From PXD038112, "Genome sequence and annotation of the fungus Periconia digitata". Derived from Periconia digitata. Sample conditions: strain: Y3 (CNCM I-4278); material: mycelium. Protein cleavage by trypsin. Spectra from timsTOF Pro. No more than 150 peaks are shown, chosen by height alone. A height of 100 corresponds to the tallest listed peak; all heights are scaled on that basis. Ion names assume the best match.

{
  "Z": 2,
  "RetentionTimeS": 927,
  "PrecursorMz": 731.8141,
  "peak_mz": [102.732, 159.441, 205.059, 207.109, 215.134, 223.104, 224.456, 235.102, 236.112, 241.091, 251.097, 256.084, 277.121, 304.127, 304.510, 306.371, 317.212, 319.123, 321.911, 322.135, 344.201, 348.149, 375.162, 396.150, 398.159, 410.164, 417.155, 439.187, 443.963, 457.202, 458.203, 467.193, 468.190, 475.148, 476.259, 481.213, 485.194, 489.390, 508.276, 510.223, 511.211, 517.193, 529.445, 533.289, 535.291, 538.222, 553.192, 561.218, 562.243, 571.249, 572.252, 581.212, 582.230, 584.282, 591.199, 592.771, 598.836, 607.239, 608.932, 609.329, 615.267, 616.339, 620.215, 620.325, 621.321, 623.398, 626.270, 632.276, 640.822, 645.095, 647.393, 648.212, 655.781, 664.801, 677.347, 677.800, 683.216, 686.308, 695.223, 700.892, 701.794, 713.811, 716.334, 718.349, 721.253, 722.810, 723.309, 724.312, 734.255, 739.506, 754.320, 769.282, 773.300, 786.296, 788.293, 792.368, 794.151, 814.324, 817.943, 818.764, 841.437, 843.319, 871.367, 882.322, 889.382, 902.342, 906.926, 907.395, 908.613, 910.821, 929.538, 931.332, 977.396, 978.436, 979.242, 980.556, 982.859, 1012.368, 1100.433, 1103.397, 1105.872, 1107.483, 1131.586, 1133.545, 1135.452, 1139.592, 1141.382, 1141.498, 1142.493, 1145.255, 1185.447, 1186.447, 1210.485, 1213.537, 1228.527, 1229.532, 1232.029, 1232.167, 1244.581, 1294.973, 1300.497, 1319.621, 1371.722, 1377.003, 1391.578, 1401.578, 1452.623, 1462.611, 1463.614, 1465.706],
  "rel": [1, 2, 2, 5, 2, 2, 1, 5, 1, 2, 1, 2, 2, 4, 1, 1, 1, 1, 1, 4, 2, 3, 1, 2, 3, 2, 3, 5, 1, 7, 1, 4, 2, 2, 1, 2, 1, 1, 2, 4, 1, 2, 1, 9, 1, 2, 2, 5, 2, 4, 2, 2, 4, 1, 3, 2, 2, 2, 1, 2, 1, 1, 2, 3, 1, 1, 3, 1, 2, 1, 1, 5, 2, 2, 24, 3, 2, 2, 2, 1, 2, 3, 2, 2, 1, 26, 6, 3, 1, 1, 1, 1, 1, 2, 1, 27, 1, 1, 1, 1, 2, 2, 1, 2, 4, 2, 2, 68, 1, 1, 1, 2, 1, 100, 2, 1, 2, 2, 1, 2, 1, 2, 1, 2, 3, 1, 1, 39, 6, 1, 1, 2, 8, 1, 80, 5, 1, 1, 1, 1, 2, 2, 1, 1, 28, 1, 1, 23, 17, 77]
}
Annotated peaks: a2 207.109 | b2 235.102 | b3-H2O 304.127 | b3 322.135 | b4-H2O 467.193 | y10-NH3++ 481.213 | b4 485.194 | y5 533.289 | b5-H2O 538.222 | y11-H2O++ 562.243 | y11++ 571.249 | y6 620.325 | y7 677.347 | p-H2O++ 722.810 | p-H2O++ iso1 723.309 | b7 786.296 | y8 792.368 | b8 843.319 | y9-H2O 889.382 | y9 907.395 | y10 978.436 | y11 1141.498 | y11 iso1 1142.493 | b12-H2O 1185.447 | y12 1228.527 | y12 iso1 1229.532 | y13 1391.578
Possible sequences:
1) AYSYADDGSGDTIK	0.99
Modified residues: none; Calculated mass: 1461.6260 Da; Matched intensity: 59%; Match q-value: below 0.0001; From protein: Chaps-domain-containing protein (PDIGIT_LOCUS13425, A0A9W4XTN5); Location: 143-156; Species: Periconia digitata; Neutral mass: 1461.614 Da; Order taken from the database: G10-K14